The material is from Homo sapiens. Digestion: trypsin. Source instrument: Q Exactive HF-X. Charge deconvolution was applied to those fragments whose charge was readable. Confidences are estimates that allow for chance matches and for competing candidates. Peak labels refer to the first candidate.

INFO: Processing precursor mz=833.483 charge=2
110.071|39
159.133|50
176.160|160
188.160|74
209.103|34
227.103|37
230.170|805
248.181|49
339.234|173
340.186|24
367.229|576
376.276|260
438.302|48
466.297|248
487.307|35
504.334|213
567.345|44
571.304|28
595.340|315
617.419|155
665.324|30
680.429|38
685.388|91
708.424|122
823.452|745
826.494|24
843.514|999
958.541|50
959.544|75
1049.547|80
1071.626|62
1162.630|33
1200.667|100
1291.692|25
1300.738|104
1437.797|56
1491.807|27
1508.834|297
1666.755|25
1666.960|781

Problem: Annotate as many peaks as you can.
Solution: 376.276 y1 +K(+229.16); 504.334 y2 +Q; 617.419 y3 +I; 843.514 y5 +PE; 958.541 y6 +D; 1071.626 y7 +I; 1200.667 y8 +E; 367.229 b1 +(+229.16)-H; 466.297 b2 +V; 595.340 b3 +E; 708.424 b4 +I; 823.452 b5 +D; 1049.547 b7 +PE; 1162.630 b8 +I; 487.307 y2-NH3; 826.494 y5-NH3; 339.234 a1; 438.302 a2; 567.345 a3; 680.429 a4; 227.103 int PE; 340.186 int PEI; 110.071 immonium H; 230.170 tag ion

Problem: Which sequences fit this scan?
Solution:
1. (+229.16)-HVEIDPEIQK(+229.16) - high

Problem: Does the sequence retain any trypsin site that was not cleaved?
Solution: No missed sites.

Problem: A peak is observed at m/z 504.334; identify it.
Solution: The peak at m/z 504.334 is assigned to y2, which represents the last 2 residues (QK), charge 1+.